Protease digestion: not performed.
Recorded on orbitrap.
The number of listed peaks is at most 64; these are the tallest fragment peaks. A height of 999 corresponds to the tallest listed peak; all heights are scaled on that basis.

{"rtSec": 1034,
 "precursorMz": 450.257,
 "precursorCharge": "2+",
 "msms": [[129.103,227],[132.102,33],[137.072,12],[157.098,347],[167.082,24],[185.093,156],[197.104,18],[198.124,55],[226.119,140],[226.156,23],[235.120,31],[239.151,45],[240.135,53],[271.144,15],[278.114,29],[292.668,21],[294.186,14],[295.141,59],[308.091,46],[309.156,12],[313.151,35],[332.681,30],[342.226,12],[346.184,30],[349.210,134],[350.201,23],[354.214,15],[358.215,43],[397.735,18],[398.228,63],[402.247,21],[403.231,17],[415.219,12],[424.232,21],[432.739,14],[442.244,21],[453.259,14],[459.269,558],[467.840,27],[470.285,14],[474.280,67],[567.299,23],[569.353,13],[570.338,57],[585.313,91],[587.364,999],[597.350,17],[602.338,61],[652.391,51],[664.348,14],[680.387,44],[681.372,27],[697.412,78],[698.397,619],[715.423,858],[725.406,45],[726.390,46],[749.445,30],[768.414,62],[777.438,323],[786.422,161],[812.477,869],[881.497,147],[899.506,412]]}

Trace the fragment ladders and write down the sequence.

With m/z 450.257 and charge 2+, the precursor has a neutral mass of 898.499 Da.

y ions, from the C-terminus, starting at water plus a proton (19.018):
y1 132.102: +113.084 = L/I
y ion 402.247: +270.145 = maybe N + R; order not shown
y ion 459.269: +57.022 = G
y ion 587.364: +128.095 = K
y ion 715.423: +128.059 = Q
y ion 812.477: +97.054 = P
From the final y ion to the whole peptide (MH+): 87.03 = S

The b ions, taken from the N-terminus, build up from a proton (1.007):
b2 185.093: +184.086 = maybe P + S; order not shown
b3 313.151: +128.058 = Q
b ion 768.414: +455.263 = a gap, not read here
Whole peptide (MH+, less water) minus the last b ion: 113.08 = L/I

Reading, N- to C-terminus: SPQKG{270.145}L (unresolved stretches are given as masses). L stands for leucine or isoleucine, which have the same mass.

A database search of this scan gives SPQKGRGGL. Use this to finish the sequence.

RGG weighs 270.144, for the gap of 270.145.
Peptide mass: 898.498 Da (calculated).

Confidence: 99%
Ions assigned: y(1) at 132.102 | y(4) at 402.247 | y(5) at 459.269 | y(6) at 587.364 | y(6)(2+) at 294.186 | y(7) at 715.423 | y(7)(2+) at 358.215 | y(8) at 812.477 | b(2) at 185.093 | b(3) at 313.151 | b(8) at 768.414 | y(5)-17 at 442.244 | y(6)-17 at 570.338 | y(7)-17 at 698.397 | y(8)-17(2+) at 398.228 | b(2)-18 at 167.082 | b(3)-18 at 295.141 | a(2) at 157.098 | precursor at 899.506 | int(PQ-28) at 198.124 | int(PQ) at 226.119 | int(KGR) at 342.226 | int(PQK) at 354.214 | int(QKGR) at 470.285